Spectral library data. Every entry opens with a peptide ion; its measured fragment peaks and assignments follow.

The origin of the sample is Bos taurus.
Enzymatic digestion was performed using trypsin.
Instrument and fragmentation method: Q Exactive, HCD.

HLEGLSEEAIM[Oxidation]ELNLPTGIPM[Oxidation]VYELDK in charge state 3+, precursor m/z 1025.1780
1378.695   100 y12+
1010.487   92 y8+
848.418   70 b15++
1079.538   53 b10+
1314.698   35 y12-CH4SO+
689.851   33 y12++
966.454   33 b9+
341.219   31 int LNL
946.490   30 y8-CH4SO+
1695.828   28 b15+
277.085   24 int M[Oxidation]E
505.747   23 y8++
369.214   21 int LPTG
251.150   19 b2+
678.309   18 b12++
895.417   18 b8+
613.790   16 b11++
1582.744   15 b14+
667.329   14 y5+
1226.580   14 b11+
1355.609   13 b12+
550.298   13 b5+
1180.595   13 y10+
390.169   12 int IM[Oxidation]E
816.918   12
766.383   12
256.129   11 int PTG
816.420   11
504.198   10
617.297   10
1468.697   9 b13+
1605.822   8 y14+
540.276   8 b10++
238.118   8 int PTG-H2O
223.155   8 a2+
1227.563   8
1360.685   8 y12-H2O+
228.134   7 int LN
839.912   7 b15-NH3++
375.225   7 y3+
344.165   7 int PM[Oxidation]V
792.376   7
262.140   6 y2+
1061.531   6 b10-H2O+
483.731   6 b9++
735.356   6 b13++ 13C
864.376   6
1491.768   6 y13+
746.396   6 y13++
362.181   6 b3-H2O+
1631.835   6 b15-CH4SO+
147.113   6 y1+
1446.689   6
734.852   6 b13++
839.415   6 b15-H2O++
303.978   5
712.362   5
1281.633   5 y11+
993.484   5
636.272   5 int PM[Oxidation]VYE
621.850   5
245.097   5 int PM[Oxidation]
948.479   5
1492.795   5
Posterior probability: 99%

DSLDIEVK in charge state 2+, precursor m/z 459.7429
360.165   100
216.123   75
603.335   62 y5+
207.112   33
175.071   30 a2+
221.128   28
320.133   28
147.113   24 y1+
658.387   24
716.417   24 y6+
175.119   24
159.065   24
395.178   23
246.181   23 y2+
216.759   20
201.122   20
669.312   19
571.342   19
216.732   18
203.066   18 b2+
821.456   17
488.309   16 y4+
706.346   16
338.180   16
185.165   15
358.160   13 int DIE
261.106   13
675.354   12
171.149   12
173.129   12
235.143   11
294.667   11
248.160   11
229.118   11
686.366   11
213.160   10
593.272   10
184.170   10
451.263   10
588.326   9
246.133   9
303.975   9
462.233   9
235.107   8
375.223   8 y3+
251.150   8
171.076   8
298.139   7 b3-H2O+
537.313   7
357.215   7 y3-H2O+
243.133   7
260.102   7
263.104   7
156.077   7
260.198   7
545.306   7
215.139   6
183.113   6
270.145   6
225.123   6
734.410   6
417.262   6
673.418   6
887.383   6
Posterior probability: 99%

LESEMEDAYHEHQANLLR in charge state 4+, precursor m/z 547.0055
215.139   100 a2+
863.901   73 y14++
217.081   55
733.858   47 y12++
644.364   46
676.350   45 y11++
189.087   41
798.879   39 y13++ 13C
216.574   38
243.134   37 b2+
798.381   36 y13++
175.118   34 y1+
147.113   32
559.299   27 y9++
743.436   26
789.374   25 y13-H2O++
980.500   23
931.499   23
290.145   23
851.483   22 y7+
586.368   21 y5+
833.434   20
187.144   17
216.547   17
640.825   16 y10++
373.158   16
185.056   16
352.131   16
201.124   16
409.209   15
647.301   15
328.113   14
698.240   14
981.515   13
230.077   13
197.129   13
154.050   13
171.077   13
714.423   13 y6+
875.423   13
874.466   13
762.759   13
613.615   12
1117.590   12 y9+
221.093   12
803.385   12
320.125   12
719.377   11
697.218   11
832.425   11
472.253   11
185.166   11
260.106   11
631.318   11
260.196   11
199.072   11
233.132   10
775.415   10
304.003   10
706.217   10
429.701   10
515.332   10 y4+
641.704   10
750.349   10
Posterior probability: 99%